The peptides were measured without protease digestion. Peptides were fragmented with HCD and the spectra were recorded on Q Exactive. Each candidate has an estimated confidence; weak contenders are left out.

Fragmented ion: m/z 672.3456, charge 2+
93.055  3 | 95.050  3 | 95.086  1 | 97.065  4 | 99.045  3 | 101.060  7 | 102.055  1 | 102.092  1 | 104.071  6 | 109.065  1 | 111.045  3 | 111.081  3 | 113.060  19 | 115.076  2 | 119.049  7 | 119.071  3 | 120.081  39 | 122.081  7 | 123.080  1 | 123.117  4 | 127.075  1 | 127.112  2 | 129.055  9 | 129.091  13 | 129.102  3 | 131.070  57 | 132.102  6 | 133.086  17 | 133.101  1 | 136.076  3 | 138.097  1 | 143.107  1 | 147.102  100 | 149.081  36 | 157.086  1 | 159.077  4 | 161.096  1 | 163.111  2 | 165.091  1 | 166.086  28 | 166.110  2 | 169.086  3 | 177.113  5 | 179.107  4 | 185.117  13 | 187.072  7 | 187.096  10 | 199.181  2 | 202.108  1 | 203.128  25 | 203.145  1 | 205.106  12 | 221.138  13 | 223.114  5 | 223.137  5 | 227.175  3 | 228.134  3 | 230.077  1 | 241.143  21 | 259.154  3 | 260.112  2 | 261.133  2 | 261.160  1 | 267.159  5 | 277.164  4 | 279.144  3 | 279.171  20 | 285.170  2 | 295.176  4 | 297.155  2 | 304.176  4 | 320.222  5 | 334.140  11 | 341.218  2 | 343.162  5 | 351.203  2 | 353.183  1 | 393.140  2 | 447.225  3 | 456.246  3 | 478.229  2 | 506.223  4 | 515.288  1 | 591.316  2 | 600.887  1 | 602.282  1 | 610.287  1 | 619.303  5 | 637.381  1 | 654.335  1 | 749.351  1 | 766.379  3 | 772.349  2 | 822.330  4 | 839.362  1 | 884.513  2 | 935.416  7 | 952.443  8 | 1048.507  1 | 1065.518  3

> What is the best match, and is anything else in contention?
GEFLYDNLIIF (prob. 0.99)

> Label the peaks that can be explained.
102.055 = E immonium, 120.081 = F immonium, 136.076 = Y immonium, 159.077 = a2, 166.086 = y1, 187.072 = b2, 261.160 = y2-H2O, 279.171 = y2, 334.140 = b3, 341.218 = int. NLI, 343.162 = int. DNL, 393.140 = int. YDN, 447.225 = b4, 456.246 = int. DNLI, 506.223 = int. LYDN, 610.287 = b5, 822.330 = b7-NH3, 839.362 = b7, 935.416 = b8-NH3, 952.443 = b8, 1048.507 = b9-NH3, 1065.518 = b9

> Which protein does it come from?
Dolichyl-diphosphooligosaccharide--protein glycosyltransferase 48 kDa subunit (DDOST, P39656), residues 90 to 100.

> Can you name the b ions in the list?
b2, b3, b4, b5, b7, b8 and b9.

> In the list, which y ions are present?
y1 and y2.

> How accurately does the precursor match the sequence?
Calculation gives m/z 672.3477, hence an error of -3.2 ppm.